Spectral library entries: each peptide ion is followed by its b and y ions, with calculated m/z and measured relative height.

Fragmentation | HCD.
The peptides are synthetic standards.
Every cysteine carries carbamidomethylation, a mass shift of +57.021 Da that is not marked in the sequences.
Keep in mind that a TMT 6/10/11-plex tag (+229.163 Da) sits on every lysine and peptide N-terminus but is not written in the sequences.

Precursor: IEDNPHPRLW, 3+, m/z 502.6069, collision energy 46
(205.10 50) (y1)|(318.18 50) (y2)|(343.25 200) (b1)|(472.30 260) (b2)|(474.28 30) (y3)|(571.34 709) (y4)
(587.32 999) (b3)|(701.37 440) (b4)|(708.39 70) (y5)|(805.45 40) (y6)

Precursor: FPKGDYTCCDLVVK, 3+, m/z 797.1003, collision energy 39
(376.28 809) (y1)|(377.24 500) (b1)|(416.28 90) (b3^2)|(444.79 30) (b4^2)|(475.34 719) (y2)|(502.30 999) (b5^2)
(574.41 360) (y3)|(583.83 100) (b6^2)|(634.36 90) (b7^2)|(687.50 300) (y4)|(714.37 110) (b8^2)|(794.39 50) (b9^2)
(802.52 100) (y5)|(851.90 829) (b10^2)|(908.44 150) (b11^2)|(957.98 60) (b12^2)|(958.50 50) (y12^2)|(962.55 70) (y6)
(1003.60 60) (b5)|(1007.03 140) (y13^2)|(1122.58 40) (y7)|(1223.63 30) (y8)|(1386.70 30) (y9)

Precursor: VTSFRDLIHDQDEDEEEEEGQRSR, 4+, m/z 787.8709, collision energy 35
(175.12 589) (y1)|(262.15 310) (y2)|(302.17 649) (y5^2)|(329.24 270) (b1)|(366.69 490) (y6^2)|(410.75 140) (b5^2)
(431.21 300) (y7^2)|(468.26 470) (b6^2)|(471.93 220) (b10^3)|(495.73 360) (y8^2)|(514.61 170) (b11^3)|(517.32 140) (b3)
(524.80 170) (b7^2)|(552.96 370) (b12^3)|(560.25 410) (y9^2)|(581.35 450) (b8^2)|(595.97 110) (b13^3)|(603.33 200) (y5)
(624.78 789) (y10^2)|(634.31 450) (b14^3)|(649.87 440) (b9^2)|(663.27 130) (y16^3)|(664.39 150) (b4)|(682.29 130) (y11^2)
(707.39 999) (b10^2)|(732.37 140) (y6)|(746.81 480) (y12^2)|(771.42 130) (b11^2)|(804.32 130) (y13^2)|(828.93 410) (b12^2)
(868.35 380) (y14^2)|(925.87 360) (y15^2)|(950.97 729) (b14^2)|(992.12 150) (b23^3)|(994.40 420) (y16^2)|(1015.49 200) (b15^2)
(1080.01 160) (b16^2)|(1161.68 130) (b8)|(1164.99 140) (y19^2)

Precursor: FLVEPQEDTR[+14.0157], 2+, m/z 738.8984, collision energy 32
(189.13 70) (y1)|(290.18 999) (y2)|(377.24 180) (b1)|(405.21 40) (y3)|(490.32 180) (b2)|(589.39 180) (b3)
(718.43 390) (b4)|(759.36 180) (y6)|(888.41 60) (y7)|(943.55 20) (b6)|(987.47 80) (y8)|(1072.59 30) (b7)
(1100.56 70) (y9)|(1187.61 250) (b8)|(1288.66 10) (b9)

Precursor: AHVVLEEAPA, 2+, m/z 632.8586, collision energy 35
(187.11 999) (y2)|(258.14 70) (y3)|(301.21 50) (b1)|(375.25 190) (b5^2)|(438.27 270) (b2)|(439.77 270) (b6^2)
(504.29 120) (b7^2)|(537.33 400) (b3)|(539.81 20) (b8^2)|(636.40 420) (b4)|(749.49 140) (b5)|(878.53 130) (b6)
(1007.57 180) (b7)|(1078.61 80) (b8)

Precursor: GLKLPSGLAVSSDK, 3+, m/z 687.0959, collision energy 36
(287.19 40) (b1)|(376.28 559) (y1)|(379.27 210) (b3^2)|(400.28 60) (b2)|(435.81 450) (b4^2)|(484.34 20) (b5^2)
(491.30 120) (y2)|(527.85 200) (b6^2)|(556.37 440) (b7^2)|(578.33 240) (y3)|(595.33 20) (y10^2)|(612.91 729) (b8^2)
(648.43 999) (b9^2)|(665.37 779) (y4)|(697.96 380) (b10^2)|(741.48 130) (b11^2)|(757.53 120) (b3)|(764.44 360) (y5)
(784.99 20) (b12^2)|(830.51 50) (y12^2)|(835.47 330) (y6)|(842.51 200) (b13^2)|(870.62 150) (b4)|(887.05 30) (y13^2)
(948.56 60) (y7)|(1005.58 110) (y8)|(1054.70 20) (b6)|(1092.61 70) (y9)|(1111.72 40) (b7)|(1189.66 380) (y10)
(1224.81 50) (b8)|(1295.85 70) (b9)|(1302.75 50) (y11)|(1394.91 40) (b10)|(1481.95 10) (b11)

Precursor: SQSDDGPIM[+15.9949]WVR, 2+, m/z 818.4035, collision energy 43
(175.12 983) (y1)|(274.19 210) (y2)|(317.20 564) (b1)|(445.26 370) (b2)|(460.27 274) (y3)|(532.29 161) (b3)
(647.32 548) (b4)|(762.35 935) (b5)|(819.37 999) (b6)|(874.46 16) (y7)|(916.42 113) (b7)|(1029.51 161) (b8)